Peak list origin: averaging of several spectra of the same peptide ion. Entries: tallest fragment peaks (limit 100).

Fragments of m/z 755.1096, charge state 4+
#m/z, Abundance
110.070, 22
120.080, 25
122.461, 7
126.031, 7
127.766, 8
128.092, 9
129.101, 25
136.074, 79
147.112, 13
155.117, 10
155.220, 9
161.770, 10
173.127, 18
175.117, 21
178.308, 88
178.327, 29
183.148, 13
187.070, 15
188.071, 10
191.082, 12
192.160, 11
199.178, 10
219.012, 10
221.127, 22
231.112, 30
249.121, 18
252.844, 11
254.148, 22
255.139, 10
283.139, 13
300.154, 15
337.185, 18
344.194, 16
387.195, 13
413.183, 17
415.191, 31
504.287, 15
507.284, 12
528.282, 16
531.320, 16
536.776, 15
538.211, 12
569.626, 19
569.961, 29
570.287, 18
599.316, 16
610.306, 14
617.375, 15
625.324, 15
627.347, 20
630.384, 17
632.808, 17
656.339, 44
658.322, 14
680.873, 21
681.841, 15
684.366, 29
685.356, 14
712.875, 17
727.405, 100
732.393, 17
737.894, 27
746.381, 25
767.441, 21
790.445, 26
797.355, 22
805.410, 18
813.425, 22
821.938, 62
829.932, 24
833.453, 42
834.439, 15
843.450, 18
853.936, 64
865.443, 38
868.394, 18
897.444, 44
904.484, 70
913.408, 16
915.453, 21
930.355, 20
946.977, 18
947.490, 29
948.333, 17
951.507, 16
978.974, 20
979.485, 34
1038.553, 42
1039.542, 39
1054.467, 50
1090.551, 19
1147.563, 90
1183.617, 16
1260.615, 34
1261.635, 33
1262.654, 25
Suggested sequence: EGIMDEGESLYSPANIM[Oxidation]LM[Oxidation]HHVTAALR - very high
PTMs: oxidation on M17 and oxidation on M19
Formula: C128H205N35O43S3
Theoretical neutral mass: 3016.4093 Da
From protein: Protein translocase subunit SecA (secA, P10408)
Order not shown by the fragments: E1-G2, M4-S9, A14-N15, M17-M19, T23-L26
Assignments: 110.070: immonium H; 136.074: immonium Y; 175.117: y1; 187.070: b2; 283.139: int PAN; 300.154: b3; 413.183: b4-H2O; 531.320: y5; 569.626: y15^3; 569.961: y15^3 iso1; 570.287: y15^3 iso2; 630.384: y6; 656.339: y11^2; 680.873: y12-CH4SO^2; 712.875: y12^2; 767.441: y7; 805.410: y14^2; 821.938: y15-CH4SO^2; 853.936: y15^2; 865.443: y16-CH4SO^2; 897.444: y16^2; 904.484: y8; 930.355: b9-H2O; 946.977: y17-CH4SO^2; 947.490: y17-CH4SO^2 iso1; 948.333: b9; 978.974: y17^2; 979.485: y17^2 iso1; 1147.563: y10-NH3

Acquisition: Sample source (organism): Escherichia coli. Fragmentation mode: HCD.